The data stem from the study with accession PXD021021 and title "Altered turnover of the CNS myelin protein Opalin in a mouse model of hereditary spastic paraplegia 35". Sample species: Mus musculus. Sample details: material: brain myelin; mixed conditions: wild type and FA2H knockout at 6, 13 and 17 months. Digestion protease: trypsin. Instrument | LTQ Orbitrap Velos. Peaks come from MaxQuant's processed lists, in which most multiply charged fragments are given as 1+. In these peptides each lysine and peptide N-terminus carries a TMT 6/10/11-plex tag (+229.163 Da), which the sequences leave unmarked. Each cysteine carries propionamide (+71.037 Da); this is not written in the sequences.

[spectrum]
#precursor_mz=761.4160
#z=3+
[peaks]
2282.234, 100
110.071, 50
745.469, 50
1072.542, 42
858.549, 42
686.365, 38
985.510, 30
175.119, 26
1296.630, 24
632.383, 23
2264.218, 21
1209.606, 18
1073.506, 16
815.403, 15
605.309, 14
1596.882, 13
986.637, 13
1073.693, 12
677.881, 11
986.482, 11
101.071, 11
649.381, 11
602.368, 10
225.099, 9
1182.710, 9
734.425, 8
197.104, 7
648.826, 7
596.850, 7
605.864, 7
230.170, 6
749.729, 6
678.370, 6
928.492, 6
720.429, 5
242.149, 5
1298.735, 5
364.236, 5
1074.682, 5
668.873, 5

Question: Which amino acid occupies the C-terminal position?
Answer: Arginine (R)

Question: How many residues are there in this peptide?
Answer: 18 residues.

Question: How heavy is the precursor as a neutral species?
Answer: 2281.226 Da; that is (m/z − 1.00728) times 3.

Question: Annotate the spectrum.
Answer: {"101.071": "immonium Q", "110.071": "immonium H", "175.119": "y1+", "197.104": "SH-CO internal", "225.099": "SH internal", "230.170": "intact tag", "242.149": "LQ internal", "596.850": "b9-H2O++", "605.309": "y10++", "605.864": "b9++", "632.383": "b4+", "648.826": "y11++", "649.381": "b10++", "668.873": "b11-H2O++", "677.881": "b11++", "686.365": "y5+", "734.425": "b12++", "745.469": "b5+", "815.403": "y6+", "858.549": "b6+", "928.492": "y7+", "985.510": "y8+", "1072.542": "y9+", "1209.606": "y10+", "1296.630": "y11+", "1596.882": "b13+", "2282.234": "parent+"}

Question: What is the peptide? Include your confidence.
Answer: LTSTLLQSHSGIEPWLDR (prob. 99%)

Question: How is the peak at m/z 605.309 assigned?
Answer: m/z 605.309, ion y10++, the last 10 residues (HSGIEPWLDR), charge 2+.

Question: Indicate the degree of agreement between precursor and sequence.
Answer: The expected m/z is 761.4163, making the error -0.3 ppm.

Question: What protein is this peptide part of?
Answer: Disco-interacting protein 2 homolog A (Dip2a, Q8BWT5), residues 112 to 129.

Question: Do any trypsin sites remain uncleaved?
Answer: It has none.